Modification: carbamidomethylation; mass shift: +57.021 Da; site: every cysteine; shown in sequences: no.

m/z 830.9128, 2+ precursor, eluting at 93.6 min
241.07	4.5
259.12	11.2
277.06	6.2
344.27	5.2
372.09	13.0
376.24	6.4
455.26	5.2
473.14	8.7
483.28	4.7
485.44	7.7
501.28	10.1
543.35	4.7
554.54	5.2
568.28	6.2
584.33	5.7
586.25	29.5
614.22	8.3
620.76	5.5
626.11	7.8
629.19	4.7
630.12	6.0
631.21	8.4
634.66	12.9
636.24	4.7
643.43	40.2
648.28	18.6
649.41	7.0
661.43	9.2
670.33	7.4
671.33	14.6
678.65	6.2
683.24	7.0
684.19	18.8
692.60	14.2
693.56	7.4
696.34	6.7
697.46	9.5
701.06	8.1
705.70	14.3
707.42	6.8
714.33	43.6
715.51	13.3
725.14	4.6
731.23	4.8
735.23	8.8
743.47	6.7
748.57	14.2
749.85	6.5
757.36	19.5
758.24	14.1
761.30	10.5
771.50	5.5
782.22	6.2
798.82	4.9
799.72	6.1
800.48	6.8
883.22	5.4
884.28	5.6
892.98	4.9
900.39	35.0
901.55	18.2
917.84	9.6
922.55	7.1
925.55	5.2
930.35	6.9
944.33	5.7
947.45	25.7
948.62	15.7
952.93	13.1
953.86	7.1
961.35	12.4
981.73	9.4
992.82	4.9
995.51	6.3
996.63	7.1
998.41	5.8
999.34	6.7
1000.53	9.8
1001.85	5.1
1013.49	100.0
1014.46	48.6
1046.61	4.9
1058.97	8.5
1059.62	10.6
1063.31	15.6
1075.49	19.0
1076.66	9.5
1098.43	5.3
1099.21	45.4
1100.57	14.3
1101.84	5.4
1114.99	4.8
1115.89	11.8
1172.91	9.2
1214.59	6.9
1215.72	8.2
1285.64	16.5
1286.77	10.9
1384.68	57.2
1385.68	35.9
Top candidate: KQDTIQWISNAVEE, probability 0.99
Mods: none
Molecular formula: C72H113N19O26
Monoisotopic mass: 1659.8104 Da
Explained intensity: 56%
Bonds covered: 11 of 13
Species: Schizosaccharomyces pombe
Peak assignments: {"1013.49": "b8", "1384.68": "b12", "1014.46": "b8 M+1", "714.33": "b6", "643.43": "b11++", "1385.68": "b12 M+1", "900.39": "b7", "586.25": "b5", "947.45": "y8", "757.36": "b13++", "1075.49": "y9", "648.28": "y6", "901.55": "b7 M+1", "1285.64": "b11", "948.62": "y8 M+1", "1100.57": "b9", "715.51": "b6 M+1", "372.09": "b3", "259.12": "y2-H2O", "1286.77": "b11 M+1", "761.30": "y7", "1076.66": "y9 M+1", "697.46": "b6-NH3", "473.14": "b4", "631.21": "y6-NH3", "649.41": "y6 M+1", "930.35": "y8-NH3", "1214.59": "b10", "696.34": "b6-H2O", "376.24": "y3", "995.51": "b8-H2O", "277.06": "y2", "568.28": "b5-H2O", "344.27": "a3", "455.26": "b4-H2O"}

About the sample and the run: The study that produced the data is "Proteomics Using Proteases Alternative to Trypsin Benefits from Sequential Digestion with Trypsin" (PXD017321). The specimen is from Schizosaccharomyces pombe OY26. Recorded for this sample: strain: oy26; material: whole cell lysate; extract: in-gel digest with GluC. Digestion enzyme: Glu-C. Peptides were fragmented with CID and the spectra were recorded on LTQ Orbitrap Elite. Fragment tolerance: 0.5 m/z.